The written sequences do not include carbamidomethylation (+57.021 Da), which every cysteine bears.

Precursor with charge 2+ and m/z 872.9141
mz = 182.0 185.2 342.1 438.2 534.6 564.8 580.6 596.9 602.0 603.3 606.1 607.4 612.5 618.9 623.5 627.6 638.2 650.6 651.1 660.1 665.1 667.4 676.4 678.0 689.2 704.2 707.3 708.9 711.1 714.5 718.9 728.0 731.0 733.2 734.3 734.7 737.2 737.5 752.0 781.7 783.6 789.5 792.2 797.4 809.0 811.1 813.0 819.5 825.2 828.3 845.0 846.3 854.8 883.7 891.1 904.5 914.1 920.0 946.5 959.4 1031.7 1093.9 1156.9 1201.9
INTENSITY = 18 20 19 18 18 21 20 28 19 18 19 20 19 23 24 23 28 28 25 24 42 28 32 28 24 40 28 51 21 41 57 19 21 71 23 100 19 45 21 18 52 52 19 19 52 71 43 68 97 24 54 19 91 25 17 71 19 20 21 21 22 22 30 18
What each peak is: 733.2 is y8, 846.3 is y9, 959.4 is y10, 623.5 is y13 2+, 731.0 is y15 2+, 734.3 is y8 13C
Peptide: LNGNTGNDILTGGGGNDR - probable
Modified residues: none; Formula: C68H113N25O29; Calculated mass: 1743.8136 Da; Error: +0.0 ppm; Intensity explained: 8%; Bond coverage: 5 of 17; Organism: Trichodesmium erythraeum; Precursor neutral mass: 1743.814 Da

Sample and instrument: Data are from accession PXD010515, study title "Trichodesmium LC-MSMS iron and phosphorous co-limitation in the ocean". This sample is of Trichodesmium erythraeum IMS101 origin. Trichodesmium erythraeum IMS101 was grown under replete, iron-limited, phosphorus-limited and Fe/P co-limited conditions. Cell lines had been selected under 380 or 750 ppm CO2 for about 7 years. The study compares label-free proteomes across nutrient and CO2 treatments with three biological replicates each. Sample details: strain: IMS101. Proteolytic enzyme: trypsin. Instrument of acquisition: Orbitrap Fusion. Fragment masses are of low resolution, good to about 0.5 m/z.